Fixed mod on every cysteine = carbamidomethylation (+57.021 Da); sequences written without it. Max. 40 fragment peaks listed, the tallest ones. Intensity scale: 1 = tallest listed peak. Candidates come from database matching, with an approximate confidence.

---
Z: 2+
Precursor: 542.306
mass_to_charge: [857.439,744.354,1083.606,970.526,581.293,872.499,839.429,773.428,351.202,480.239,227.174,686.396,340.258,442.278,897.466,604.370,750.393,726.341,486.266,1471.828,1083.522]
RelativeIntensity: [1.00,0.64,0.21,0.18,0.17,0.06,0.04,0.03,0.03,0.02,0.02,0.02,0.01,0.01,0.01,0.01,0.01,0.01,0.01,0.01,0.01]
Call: LLIYTEFGK
Probability correct: 99%
PTMs: none | Elemental formula: C53H82N10O14 | Monoisotopic mass: 1082.6012 Da | Bond coverage: 6 of 8 | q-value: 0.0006 | From protein: Homogentisate 1,2-dioxygenase (Hgd, O09173) | Residues: 163-171 | Species: Mus musculus | Precursor neutral mass: 1082.597 Da | Order taken from the database: F7-K9
Peak identities: 351.202 y(3), 480.239 y(4), 581.293 y(5), 744.354 y(6), 857.439 y(7), 970.526 y(8), 227.174 b(2), 340.258 b(3), 604.370 b(5), 726.341 y(6)-18, 839.429 y(7)-18, 1083.606 precursor

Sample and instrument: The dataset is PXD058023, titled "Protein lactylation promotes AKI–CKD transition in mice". The sample was taken from Mus musculus. Conditions of this sample: material: kidney. Protein digestion was performed with trypsin. The instrument used was timsTOF Pro. Peaks come from MaxQuant's processed lists, in which most multiply charged fragments are given as 1+.